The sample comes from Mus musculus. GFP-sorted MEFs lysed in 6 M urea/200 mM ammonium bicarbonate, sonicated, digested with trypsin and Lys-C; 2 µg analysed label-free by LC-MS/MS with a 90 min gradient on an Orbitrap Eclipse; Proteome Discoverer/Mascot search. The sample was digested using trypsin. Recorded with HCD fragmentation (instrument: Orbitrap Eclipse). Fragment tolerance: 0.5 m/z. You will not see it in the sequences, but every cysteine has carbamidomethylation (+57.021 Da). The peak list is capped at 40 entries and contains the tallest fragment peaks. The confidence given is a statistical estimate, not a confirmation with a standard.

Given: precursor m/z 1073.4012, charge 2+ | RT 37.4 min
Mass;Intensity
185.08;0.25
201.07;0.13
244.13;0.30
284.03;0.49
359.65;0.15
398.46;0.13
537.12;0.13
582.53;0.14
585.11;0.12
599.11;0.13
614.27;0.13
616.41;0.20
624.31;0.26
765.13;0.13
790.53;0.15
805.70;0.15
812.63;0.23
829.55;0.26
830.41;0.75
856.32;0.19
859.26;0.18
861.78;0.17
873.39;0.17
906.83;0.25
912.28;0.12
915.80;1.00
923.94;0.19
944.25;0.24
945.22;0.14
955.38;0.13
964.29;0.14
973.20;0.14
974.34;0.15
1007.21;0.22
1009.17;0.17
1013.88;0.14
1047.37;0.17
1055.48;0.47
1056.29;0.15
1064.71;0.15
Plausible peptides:
* EADPADESGGSWCCSSTDSK: probable, 90%
Modifications: only the fixed ones | Formula: C83H124N24O39S2 | Precursor mass error: -1.0 ppm | Bonds covered: 7 of 19 | Protein's organism: Mus musculus | Neutral mass: 2144.788 Da
Peak annotations: 537.12 y5, 624.31 y6, 944.25 y8, 915.80 y17++, 1009.17 y19++, 201.07 b2, 599.11 b6, 1064.71 prec-H2O++, 945.22 y8 M+1